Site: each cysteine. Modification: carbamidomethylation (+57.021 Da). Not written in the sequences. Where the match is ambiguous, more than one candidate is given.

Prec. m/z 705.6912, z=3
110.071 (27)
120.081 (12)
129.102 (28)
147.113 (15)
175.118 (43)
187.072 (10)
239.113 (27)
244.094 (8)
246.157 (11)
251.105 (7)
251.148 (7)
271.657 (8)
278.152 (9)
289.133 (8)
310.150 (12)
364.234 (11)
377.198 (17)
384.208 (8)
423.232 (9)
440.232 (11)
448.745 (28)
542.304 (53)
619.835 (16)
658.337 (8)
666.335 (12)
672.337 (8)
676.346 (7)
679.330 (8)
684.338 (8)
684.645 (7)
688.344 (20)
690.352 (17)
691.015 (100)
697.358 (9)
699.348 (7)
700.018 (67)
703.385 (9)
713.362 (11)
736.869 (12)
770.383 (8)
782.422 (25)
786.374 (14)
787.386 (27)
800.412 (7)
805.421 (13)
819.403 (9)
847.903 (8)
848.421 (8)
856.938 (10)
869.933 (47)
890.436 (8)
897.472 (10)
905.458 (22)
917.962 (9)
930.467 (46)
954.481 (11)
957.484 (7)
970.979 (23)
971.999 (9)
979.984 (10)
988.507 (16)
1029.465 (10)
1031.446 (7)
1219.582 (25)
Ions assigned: 110.071 = imm H | 120.081 = imm F | 175.118 = y1 | 239.113 = b2 | 289.133 = y2-NH3 | 377.198 = y3 | 440.232 = b7-NH3++ | 448.745 = b7++ | 672.337 = y6-H2O | 679.330 = y12-H2O++ | 688.344 = y12++ | 690.352 = y6 | 700.018 = prec-NH3+++ | 713.362 = b12++ | 736.869 = y13++ | 787.386 = y14++ | 805.421 = b14++ | 819.403 = y7 | 856.938 = y15-NH3++ | 869.933 = b15++ | 890.436 = y8 | 905.458 = b16++ | 930.467 = y16-NH3++ | 970.979 = b17++ | 1219.582 = y11
Matches:
* THFRTPRPMTAELAEAMR (0.99)
PTMs: none | Formula: C90H147N29O26S2 | Calculated monoisotopic mass: 2114.0513 Da | Share of listed intensity explained: 50% | Bond coverage: 12 of 17 | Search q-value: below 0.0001 | Protein match: Contactin-associated protein 1 (Cntnap1, O54991) | Residues: 1224-1241 | Stretches of unproven order: T1-H2, F3-R4, P8-T10, L13-A14

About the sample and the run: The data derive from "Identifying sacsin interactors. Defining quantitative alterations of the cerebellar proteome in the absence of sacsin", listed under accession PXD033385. The study covers Homo sapiens and Mus musculus. Experimental condition: strain: C57BL/6; material: cerebellum; genotype: Sacs knockout; extract: whole tissue lysate (8 M urea); method: Orbitrap Exploris 480. The proteins were cleaved with trypsin. Fragmentation used: HCD.